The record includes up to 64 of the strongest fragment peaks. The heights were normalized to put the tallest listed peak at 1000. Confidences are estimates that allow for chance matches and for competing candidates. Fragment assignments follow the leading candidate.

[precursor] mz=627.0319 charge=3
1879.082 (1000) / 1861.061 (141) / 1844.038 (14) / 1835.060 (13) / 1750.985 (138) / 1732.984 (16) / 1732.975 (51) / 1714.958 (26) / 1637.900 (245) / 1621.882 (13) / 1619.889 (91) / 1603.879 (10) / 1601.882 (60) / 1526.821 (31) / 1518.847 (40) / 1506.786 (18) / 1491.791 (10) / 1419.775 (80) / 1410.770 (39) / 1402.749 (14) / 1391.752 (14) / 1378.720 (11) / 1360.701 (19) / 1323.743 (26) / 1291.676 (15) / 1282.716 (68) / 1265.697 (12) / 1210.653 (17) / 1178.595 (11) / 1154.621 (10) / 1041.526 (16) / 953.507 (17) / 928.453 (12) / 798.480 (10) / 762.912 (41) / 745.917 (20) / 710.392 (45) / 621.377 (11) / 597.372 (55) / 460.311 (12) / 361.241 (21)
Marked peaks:
361.241 y3
460.311 y4
597.372 y5
953.507 y9
1210.653 y11
1323.743 y12
1410.770 y13
762.912 y14(2+)
1637.900 y15
1750.985 y16
1282.716 b12
1419.775 b13
710.392 b13(2+)
1518.847 b14
1619.889 b15
1732.975 b16
1265.697 b12-NH3
1402.749 b13-NH3
1601.882 b15-H2O
1714.958 b16-H2O
1879.082 parent
Top hit: KLLNSITRPGSDHVTLK [99%]
PTMs: none | Molecular formula: C82H143N25O25 | Calculated mass: 1878.0687 Da | Precursor error: +2.8 ppm | Backbone bonds with an ion: 12 of 16 | Precursor neutral mass: 1878.074 Da | Cleavage: one end was not made by the enzyme | Residues whose order the peaks leave open: T7-R8, P9-D12

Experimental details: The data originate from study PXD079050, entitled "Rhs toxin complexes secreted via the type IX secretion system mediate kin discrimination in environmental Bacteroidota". Taxonomy: Chryseobacterium nematophagum. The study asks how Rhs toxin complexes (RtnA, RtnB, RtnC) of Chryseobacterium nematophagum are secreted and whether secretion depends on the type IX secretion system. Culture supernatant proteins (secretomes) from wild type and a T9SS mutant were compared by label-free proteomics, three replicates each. Sample conditions: material: culture supernatant (secreted proteins); genotype: wild type; time: overnight culture; extract: TCA precipitation. The enzyme used for digestion was trypsin. Which instrument? timsTOF HT.